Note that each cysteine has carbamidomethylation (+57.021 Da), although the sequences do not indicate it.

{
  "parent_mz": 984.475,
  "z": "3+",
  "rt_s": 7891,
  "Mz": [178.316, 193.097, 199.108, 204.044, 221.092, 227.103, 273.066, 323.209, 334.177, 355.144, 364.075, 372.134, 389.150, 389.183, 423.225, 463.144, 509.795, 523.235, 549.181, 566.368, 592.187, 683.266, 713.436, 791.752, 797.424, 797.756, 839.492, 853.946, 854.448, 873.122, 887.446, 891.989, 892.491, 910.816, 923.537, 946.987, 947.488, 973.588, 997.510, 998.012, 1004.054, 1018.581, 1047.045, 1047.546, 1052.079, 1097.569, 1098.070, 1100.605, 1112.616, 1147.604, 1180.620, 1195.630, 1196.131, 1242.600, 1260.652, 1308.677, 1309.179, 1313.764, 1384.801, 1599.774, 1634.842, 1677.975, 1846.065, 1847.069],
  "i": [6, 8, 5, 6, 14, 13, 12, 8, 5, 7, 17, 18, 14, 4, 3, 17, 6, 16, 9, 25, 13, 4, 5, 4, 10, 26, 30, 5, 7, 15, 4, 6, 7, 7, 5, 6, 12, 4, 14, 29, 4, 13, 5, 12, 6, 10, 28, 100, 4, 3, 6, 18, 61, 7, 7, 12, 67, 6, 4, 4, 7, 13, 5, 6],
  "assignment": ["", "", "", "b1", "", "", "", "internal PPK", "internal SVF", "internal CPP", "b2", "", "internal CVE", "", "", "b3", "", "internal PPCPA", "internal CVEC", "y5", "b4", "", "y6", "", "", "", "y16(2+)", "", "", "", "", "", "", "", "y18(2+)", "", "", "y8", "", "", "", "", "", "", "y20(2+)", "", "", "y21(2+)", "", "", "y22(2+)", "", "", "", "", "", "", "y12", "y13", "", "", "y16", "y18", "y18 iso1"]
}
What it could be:
- (+43.01)-CCVECPPCPAPPVAGPSVFLFPPKPK (confidence 90%)
Modified residues: carbamylation on the N-terminus
Chemical formula: C133H203N33O35S4
Calculated monoisotopic mass: 2950.4002 Da
Intensity explained: 39%
Backbone bonds with an ion: 13 of 25
Residues the ladder does not order: P7-C8, P9-A10, P11-V13, G15-V18, F19-L20, P22-K26

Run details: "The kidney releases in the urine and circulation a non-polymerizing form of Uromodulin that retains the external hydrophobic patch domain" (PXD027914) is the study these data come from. Sample species: Homo sapiens. Recorded for this sample: method: Orbitrap Fusion Lumos, trypsin digest, EThcD. enzyme=trypsin. Fragment ions were generated by HCD.